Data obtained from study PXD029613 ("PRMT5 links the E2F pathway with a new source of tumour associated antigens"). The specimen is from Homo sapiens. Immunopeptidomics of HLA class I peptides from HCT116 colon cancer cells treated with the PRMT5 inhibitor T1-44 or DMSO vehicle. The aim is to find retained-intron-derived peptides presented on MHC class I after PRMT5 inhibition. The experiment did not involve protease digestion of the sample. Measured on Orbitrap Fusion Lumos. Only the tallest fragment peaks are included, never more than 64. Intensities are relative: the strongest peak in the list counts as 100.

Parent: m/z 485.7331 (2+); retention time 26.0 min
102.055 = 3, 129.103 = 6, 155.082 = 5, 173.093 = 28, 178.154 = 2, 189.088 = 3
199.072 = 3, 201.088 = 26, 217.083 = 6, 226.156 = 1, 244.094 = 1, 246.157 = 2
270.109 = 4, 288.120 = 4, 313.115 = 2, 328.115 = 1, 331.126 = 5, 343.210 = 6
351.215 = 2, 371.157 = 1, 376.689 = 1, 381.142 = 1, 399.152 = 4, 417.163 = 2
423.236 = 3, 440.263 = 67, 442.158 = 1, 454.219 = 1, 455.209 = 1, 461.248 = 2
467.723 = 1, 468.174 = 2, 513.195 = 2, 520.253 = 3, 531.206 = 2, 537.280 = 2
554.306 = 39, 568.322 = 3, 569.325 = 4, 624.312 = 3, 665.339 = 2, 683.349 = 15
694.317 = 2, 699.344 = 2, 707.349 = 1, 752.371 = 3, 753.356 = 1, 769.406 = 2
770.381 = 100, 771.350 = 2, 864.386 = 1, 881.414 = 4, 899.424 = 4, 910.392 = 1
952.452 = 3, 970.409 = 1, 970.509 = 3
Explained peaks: 770.381 y7, 440.263 y4, 554.306 y5, 173.093 a2, 201.088 b2, 683.349 y6, 343.210 y3, 217.083 int. ES, 331.126 int. SEN, 288.120 b3, 881.414 b8, 270.109 b3-H2O, 899.424 y8, 399.152 b4-H2O, 189.088 int. ES-CO, 102.055 E immonium, 423.236 y4-NH3, 752.371 y7-H2O, 199.072 int. ES-H2O, 665.339 y6-H2O, 537.280 y5-NH3, 351.215 int. PPR, 417.163 b4, 313.115 int. SEN-H2O, 513.195 b5-H2O, 531.206 b5, 246.157 y2, 753.356 y7-NH3, 376.689 y7-H2O 2+, 864.386 b8-NH3, 244.094 int. EN
Proposed peptides:
  AESENPPRA, 99%
Protein: Nonsense-mediated mRNA decay factor SMG9 (SMG9, Q9H0W8) | Protein positions: 438-446 | Taxon: Homo sapiens | Order not shown by the fragments: none